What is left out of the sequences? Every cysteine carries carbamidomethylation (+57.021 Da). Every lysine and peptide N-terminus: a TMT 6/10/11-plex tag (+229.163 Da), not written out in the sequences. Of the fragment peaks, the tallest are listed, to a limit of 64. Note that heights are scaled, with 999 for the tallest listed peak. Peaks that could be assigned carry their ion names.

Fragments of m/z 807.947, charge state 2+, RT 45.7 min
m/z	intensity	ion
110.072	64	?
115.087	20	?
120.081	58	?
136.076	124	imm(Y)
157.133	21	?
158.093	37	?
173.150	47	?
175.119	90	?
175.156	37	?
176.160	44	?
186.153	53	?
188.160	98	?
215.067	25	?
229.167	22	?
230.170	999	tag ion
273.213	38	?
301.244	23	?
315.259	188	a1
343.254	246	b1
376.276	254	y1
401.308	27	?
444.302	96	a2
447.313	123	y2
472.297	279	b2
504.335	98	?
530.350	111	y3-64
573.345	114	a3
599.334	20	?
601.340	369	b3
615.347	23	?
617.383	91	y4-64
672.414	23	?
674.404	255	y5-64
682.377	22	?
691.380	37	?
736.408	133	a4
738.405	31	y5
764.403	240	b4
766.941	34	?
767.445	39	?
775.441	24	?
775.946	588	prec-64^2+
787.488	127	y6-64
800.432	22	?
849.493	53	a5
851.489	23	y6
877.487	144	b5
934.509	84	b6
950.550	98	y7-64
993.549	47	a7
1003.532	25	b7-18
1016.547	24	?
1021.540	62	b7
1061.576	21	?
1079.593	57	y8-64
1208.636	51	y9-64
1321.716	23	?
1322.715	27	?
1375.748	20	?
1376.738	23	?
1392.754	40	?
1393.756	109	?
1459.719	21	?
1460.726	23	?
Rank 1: LEEYLGSM[+15.9949]AK
Confidence in the match: confident
Mods: oxidation on M8
Theoretical neutral mass: 1613.8740 Da
Bonds covered: 9 of 9
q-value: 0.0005
Stretches of unproven order: none

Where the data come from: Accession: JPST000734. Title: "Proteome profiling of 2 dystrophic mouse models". This one is from Mus musculus. Experimental condition: strain: C57BL/6 background; material: tibialis anterior muscle; health: mixed: healthy and Duchenne muscular dystrophy models; multiplexed genotypes: wild type, mdx, mdx52 (3 mice each); fraction: IEF fraction 49. Protein digestion was performed with trypsin. MS/MS on Q Exactive, fragmentation by HCD.